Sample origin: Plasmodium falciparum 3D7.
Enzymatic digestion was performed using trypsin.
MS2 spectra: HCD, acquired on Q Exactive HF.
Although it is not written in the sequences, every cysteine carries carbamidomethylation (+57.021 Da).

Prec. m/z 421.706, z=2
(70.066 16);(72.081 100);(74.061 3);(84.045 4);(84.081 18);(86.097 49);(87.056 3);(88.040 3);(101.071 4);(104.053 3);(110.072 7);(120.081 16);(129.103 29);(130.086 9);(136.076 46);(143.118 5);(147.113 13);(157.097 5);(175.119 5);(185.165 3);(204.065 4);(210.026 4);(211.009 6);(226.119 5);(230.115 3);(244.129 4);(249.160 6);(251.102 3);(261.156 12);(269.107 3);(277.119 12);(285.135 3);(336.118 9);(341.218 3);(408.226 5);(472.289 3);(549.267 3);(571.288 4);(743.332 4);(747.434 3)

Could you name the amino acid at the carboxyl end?
Lysine (K)

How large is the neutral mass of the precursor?
841.397 Da [(m/z − 1.00728) × 2].

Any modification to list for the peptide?
None to report.

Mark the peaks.
147.113 = y1, 261.156 = y2, 408.226 = y3, 571.288 = y4, 743.332 = y6, 157.097 = b2, 130.086 = y1-NH3, 129.103 = a2, 244.129 = a3, 336.118 = GDY internal, 72.081 = imm(V), 84.081 = imm(K-NH3), 87.056 = imm(N), 88.040 = imm(D), 120.081 = imm(F), 136.076 = imm(Y)

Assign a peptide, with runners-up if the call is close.
#1 VGDYFNK, near certain, 99%

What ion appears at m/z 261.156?
mz=261.156; ion=y2; description=the last 2 residues (NK), charge 1+

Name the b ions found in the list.
b2.

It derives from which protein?
Dihydrolipoamide acetyltransferase component of pyruvate dehydrogenase complex (PF3D7_0303700, O97227), residues 169 to 175.

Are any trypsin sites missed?
There are none.